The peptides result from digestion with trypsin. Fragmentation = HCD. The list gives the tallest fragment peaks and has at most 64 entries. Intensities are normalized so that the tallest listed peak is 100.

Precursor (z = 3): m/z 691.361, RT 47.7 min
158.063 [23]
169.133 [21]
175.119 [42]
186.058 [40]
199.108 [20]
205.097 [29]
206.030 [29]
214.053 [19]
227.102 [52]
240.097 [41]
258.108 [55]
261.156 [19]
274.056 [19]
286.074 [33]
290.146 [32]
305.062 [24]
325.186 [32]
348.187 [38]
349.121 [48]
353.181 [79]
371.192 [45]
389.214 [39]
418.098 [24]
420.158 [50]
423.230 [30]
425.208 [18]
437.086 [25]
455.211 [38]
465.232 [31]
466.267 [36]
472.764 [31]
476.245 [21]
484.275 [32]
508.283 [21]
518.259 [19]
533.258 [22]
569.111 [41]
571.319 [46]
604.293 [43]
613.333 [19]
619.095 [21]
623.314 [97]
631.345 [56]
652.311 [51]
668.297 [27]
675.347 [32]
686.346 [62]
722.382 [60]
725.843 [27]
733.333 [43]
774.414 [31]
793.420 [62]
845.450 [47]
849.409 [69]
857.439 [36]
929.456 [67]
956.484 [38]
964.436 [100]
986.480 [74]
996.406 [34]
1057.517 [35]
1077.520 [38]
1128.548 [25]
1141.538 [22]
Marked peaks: 205.097 is b(2), 465.232 is y(8)^2, 533.258 is y(4), 604.293 is y(5), 675.347 is b(8), 733.333 is y(6), 774.414 is b(9), 845.450 is b(10), 929.456 is y(8), 986.480 is y(9), 1057.517 is y(10), 1128.548 is y(11)
Peptide: FGVSAAAAVAVAAGPVEAAE(cam)EK (35%); FGVSAAAAVAVAAGPVEAAEE(cam)K (35%)
Same sequence; the site is what is uncertain.
Observed mass: 2071.061 Da